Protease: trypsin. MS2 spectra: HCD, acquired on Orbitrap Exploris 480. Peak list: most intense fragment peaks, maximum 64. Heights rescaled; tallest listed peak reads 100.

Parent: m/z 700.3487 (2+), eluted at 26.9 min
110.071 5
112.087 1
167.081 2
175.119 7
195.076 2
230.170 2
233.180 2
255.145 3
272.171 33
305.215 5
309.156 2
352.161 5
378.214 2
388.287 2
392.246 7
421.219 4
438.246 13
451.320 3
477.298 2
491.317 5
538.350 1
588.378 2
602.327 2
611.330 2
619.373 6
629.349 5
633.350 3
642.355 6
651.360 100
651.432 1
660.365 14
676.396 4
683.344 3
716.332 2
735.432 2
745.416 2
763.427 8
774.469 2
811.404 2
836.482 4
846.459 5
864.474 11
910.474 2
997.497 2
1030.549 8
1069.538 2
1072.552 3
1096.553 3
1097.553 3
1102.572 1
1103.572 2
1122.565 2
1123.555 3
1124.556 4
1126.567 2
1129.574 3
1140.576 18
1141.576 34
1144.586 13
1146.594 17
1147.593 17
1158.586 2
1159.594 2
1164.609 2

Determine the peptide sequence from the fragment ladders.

The neutral mass of the precursor (m/z 700.3487, 2+) is 1398.683 Da.

b ions read from the N-terminal end; the starting point is a proton (1.007):
b1 392.246: +391.239 = S with the terminal +304.21
b2 491.317: +99.071 = V
b3 619.373: +128.056 = Q
b4 676.396: +57.023 = G
b5 763.427: +87.031 = S
b6 864.474: +101.047 = T
End of the b ladder to MH+ - H2O: 517.21 = a stretch of undetermined residues

So far the sequence reads (+304.21)-SVQGST[gap 517.21], with masses in place of the unread parts.

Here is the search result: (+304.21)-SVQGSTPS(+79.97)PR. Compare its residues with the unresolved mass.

517.21: PS(+79.97)PR, 517.205 by calculation
Calculated mass 1398.683 Da; observed 1398.683 Da.

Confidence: very strong
Fragment annotation: 112.087 = imm(R-NH3) | 175.119 = y1 | 255.145 = y2-NH3 | 272.171 = y2 | 305.215 = tag ion | 392.246 = b1 | 438.246 = y4-H3PO4 | 491.317 = b2 | 619.373 = b3 | 651.360 = precursor-H3PO4++ | 676.396 = b4 | 683.344 = y7-H3PO4 | 735.432 = a5 | 745.416 = b5-H2O | 763.427 = b5 | 811.404 = y8-H3PO4 | 836.482 = a6 | 846.459 = b6-H2O | 864.474 = b6 | 910.474 = y9-H3PO4 | 1030.549 = b8-H3PO4